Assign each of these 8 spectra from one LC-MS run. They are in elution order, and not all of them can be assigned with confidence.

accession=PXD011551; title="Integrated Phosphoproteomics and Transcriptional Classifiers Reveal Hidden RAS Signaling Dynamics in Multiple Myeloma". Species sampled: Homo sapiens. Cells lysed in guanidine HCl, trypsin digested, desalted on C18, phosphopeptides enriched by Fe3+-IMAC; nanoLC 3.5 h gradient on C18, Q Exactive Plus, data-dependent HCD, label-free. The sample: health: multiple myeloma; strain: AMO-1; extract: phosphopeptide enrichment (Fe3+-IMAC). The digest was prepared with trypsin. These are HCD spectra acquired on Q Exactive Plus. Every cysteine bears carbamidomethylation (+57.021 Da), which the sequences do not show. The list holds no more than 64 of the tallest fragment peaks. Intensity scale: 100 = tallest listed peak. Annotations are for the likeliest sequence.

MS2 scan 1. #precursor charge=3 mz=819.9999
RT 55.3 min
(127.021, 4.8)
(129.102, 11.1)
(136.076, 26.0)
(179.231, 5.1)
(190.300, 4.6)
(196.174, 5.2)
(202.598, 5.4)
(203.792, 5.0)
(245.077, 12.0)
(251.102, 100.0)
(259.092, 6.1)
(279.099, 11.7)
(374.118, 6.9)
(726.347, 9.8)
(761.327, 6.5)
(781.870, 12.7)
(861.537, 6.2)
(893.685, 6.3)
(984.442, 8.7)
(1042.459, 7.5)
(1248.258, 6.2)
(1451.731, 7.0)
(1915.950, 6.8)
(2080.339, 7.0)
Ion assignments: none made
Sequence: none found
Observed mass: 2456.978 Da

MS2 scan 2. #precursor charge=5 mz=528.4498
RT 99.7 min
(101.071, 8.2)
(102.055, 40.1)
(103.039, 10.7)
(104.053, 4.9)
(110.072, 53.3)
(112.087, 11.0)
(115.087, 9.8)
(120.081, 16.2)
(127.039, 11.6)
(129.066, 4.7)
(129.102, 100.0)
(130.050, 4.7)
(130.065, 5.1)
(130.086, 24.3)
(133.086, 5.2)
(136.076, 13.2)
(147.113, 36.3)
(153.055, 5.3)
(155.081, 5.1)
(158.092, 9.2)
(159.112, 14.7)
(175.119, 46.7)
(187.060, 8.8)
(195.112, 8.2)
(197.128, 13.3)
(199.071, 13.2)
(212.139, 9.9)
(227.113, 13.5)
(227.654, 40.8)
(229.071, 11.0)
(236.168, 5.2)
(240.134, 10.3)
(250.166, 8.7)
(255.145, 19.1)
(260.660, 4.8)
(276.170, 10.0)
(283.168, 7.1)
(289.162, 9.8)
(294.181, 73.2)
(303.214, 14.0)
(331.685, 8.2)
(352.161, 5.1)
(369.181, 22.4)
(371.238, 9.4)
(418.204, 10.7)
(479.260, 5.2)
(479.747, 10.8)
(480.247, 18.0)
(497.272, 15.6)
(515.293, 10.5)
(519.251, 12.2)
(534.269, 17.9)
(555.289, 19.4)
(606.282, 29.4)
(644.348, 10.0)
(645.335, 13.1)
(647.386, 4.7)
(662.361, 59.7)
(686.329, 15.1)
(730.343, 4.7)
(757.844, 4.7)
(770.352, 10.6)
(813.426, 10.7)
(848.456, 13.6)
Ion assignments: none made
Sequence: unassigned
Observed mass: 2637.213 Da

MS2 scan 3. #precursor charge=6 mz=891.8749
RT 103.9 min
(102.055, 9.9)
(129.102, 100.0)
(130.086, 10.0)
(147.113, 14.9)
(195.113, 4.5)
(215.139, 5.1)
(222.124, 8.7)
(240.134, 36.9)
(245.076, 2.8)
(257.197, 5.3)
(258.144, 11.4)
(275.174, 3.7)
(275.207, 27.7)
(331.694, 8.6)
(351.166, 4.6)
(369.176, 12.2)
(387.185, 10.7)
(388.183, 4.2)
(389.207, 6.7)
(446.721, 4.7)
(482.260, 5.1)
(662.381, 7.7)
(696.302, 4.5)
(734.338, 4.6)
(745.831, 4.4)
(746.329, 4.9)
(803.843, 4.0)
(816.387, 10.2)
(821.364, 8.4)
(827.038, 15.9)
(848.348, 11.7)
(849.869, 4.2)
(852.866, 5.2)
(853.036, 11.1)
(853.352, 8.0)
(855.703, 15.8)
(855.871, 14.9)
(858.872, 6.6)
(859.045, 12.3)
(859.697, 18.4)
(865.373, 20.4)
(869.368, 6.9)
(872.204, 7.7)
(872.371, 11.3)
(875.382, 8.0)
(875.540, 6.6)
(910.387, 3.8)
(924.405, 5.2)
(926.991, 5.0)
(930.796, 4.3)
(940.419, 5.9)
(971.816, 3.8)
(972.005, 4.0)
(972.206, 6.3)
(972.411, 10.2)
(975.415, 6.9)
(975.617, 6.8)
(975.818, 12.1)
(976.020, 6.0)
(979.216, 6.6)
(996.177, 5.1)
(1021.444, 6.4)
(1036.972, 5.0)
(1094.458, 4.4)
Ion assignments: none made
Sequence: not identified
Observed mass: 5345.206 Da

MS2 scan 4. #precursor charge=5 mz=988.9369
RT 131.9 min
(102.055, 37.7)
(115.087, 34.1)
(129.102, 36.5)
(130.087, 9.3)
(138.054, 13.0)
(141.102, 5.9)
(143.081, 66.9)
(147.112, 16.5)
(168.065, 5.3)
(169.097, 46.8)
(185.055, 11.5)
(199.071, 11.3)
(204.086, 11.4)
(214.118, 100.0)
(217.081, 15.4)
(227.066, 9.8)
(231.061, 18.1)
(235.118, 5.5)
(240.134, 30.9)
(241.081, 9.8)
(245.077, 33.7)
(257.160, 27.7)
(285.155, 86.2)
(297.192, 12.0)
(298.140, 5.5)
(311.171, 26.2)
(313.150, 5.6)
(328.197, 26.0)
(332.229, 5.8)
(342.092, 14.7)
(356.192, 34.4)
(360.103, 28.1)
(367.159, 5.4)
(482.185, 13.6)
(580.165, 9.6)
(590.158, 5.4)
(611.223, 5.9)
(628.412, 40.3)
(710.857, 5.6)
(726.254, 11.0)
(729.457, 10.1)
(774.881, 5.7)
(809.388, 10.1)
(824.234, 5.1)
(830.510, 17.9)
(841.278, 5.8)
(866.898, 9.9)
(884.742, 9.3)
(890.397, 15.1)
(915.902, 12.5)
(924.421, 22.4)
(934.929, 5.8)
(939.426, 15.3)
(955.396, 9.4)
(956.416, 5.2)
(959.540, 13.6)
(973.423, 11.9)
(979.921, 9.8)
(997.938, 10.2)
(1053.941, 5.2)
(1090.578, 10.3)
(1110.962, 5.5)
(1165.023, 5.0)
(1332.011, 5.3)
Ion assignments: none made
Sequence: unknown
Observed mass: 4939.648 Da

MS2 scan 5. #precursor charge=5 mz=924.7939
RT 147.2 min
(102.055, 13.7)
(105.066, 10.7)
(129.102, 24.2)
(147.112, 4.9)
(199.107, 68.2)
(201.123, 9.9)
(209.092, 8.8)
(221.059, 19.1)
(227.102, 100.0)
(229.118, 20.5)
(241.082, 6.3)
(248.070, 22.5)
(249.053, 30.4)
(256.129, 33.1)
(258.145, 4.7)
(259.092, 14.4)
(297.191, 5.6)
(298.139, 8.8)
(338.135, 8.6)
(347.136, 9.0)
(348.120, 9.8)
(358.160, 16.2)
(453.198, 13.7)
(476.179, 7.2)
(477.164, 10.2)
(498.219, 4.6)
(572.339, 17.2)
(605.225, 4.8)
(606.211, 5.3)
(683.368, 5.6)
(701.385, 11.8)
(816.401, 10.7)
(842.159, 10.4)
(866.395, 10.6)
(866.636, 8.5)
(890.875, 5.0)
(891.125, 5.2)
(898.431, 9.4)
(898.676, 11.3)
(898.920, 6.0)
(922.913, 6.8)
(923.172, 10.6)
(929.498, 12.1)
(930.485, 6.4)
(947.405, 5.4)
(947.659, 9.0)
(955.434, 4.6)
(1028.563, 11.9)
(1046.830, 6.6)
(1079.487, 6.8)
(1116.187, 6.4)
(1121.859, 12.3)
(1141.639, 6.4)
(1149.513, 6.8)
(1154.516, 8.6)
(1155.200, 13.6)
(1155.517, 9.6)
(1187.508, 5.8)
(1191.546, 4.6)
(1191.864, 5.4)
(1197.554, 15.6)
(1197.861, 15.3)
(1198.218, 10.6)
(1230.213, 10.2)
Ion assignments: none made
Sequence: unassigned
Observed mass: 4618.933 Da

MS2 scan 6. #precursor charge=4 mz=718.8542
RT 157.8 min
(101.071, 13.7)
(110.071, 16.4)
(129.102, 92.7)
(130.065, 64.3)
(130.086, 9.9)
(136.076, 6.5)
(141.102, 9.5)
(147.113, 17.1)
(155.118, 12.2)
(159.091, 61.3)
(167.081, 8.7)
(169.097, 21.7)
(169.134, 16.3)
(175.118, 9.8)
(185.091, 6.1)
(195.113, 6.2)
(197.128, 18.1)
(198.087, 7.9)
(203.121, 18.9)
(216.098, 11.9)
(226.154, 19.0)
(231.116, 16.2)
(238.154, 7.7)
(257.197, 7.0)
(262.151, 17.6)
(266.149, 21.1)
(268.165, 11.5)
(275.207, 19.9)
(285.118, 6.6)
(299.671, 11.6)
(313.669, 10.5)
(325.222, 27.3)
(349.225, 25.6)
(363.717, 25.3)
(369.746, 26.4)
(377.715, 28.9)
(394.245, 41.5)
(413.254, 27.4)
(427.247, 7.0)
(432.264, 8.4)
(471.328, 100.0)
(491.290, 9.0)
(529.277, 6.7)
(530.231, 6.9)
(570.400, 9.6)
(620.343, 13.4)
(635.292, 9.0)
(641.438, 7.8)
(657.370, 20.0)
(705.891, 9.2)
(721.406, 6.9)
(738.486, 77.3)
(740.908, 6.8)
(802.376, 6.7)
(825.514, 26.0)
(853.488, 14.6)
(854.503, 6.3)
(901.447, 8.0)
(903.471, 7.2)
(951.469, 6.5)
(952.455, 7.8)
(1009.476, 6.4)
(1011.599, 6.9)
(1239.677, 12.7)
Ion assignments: none made
Sequence: unknown
Observed mass: 2871.388 Da

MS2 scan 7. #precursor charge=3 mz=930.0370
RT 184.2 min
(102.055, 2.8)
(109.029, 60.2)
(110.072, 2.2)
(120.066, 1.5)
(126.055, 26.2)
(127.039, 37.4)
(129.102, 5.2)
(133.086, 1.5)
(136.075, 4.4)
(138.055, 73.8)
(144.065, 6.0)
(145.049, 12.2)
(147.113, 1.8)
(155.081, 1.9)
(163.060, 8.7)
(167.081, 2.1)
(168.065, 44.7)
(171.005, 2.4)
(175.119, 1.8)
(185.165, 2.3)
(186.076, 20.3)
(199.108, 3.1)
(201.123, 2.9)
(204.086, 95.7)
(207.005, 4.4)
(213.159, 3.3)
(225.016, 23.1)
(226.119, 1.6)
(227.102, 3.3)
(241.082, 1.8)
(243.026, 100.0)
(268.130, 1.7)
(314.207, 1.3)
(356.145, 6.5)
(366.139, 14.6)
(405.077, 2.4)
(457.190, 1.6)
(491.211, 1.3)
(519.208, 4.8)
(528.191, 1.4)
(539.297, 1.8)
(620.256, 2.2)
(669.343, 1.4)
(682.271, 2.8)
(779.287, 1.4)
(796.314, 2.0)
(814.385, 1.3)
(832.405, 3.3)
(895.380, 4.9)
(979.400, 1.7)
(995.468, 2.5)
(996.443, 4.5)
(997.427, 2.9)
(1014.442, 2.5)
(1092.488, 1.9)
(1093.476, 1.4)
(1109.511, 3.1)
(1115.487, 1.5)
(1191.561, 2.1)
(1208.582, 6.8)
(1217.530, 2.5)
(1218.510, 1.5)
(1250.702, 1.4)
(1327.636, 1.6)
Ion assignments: none made
Sequence: no reliable match
Observed mass: 2787.089 Da

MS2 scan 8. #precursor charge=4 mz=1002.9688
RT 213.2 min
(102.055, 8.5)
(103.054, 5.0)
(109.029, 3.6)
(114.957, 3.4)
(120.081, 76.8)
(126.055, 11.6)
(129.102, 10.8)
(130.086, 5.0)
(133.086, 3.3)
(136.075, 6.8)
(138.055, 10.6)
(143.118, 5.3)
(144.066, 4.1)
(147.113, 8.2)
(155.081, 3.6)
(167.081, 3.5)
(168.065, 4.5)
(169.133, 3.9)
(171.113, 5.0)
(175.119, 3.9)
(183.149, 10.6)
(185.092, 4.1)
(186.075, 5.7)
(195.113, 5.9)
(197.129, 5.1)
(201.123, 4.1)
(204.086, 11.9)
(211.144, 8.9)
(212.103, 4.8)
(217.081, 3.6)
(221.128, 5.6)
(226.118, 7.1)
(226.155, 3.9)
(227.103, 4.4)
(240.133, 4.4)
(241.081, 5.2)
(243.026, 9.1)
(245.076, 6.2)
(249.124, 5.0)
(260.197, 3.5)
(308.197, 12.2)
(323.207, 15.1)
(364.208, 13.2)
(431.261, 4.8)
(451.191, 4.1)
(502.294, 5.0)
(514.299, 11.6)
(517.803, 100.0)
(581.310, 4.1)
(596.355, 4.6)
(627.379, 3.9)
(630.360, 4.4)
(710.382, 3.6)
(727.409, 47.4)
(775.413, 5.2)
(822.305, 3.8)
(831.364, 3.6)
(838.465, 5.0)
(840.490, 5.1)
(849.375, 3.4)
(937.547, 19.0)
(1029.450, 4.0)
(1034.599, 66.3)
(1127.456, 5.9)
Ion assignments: none made
Sequence: unassigned
Observed mass: 4007.846 Da